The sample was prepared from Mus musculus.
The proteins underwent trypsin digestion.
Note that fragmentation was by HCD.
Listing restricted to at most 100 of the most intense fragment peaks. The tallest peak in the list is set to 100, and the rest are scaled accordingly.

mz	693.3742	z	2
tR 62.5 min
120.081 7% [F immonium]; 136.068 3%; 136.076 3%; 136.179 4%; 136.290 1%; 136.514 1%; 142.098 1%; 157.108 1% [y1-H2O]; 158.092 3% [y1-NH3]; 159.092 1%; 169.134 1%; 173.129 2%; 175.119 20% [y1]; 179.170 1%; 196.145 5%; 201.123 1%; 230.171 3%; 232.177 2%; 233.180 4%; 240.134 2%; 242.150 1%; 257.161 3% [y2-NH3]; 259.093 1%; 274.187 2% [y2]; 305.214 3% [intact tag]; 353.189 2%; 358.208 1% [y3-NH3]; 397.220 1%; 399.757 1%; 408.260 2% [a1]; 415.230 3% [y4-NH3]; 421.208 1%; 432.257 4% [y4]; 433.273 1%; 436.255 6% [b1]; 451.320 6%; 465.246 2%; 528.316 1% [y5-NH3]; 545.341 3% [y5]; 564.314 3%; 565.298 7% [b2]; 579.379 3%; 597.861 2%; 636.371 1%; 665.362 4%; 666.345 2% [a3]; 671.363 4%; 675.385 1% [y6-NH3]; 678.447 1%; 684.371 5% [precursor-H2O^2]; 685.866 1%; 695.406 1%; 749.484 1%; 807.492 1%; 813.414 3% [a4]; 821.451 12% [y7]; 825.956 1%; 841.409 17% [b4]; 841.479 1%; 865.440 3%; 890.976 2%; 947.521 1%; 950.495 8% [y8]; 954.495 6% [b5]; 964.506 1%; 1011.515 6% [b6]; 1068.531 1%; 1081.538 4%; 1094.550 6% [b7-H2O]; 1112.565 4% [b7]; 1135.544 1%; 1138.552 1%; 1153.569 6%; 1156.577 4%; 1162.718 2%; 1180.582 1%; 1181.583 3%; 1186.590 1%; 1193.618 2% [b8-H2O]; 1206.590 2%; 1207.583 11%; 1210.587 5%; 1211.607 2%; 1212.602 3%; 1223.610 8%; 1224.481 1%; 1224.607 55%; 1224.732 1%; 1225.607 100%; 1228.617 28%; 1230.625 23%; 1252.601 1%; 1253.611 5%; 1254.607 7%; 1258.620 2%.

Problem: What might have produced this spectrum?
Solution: [+304.2071]-MEEFIGTVR (confidence 99%)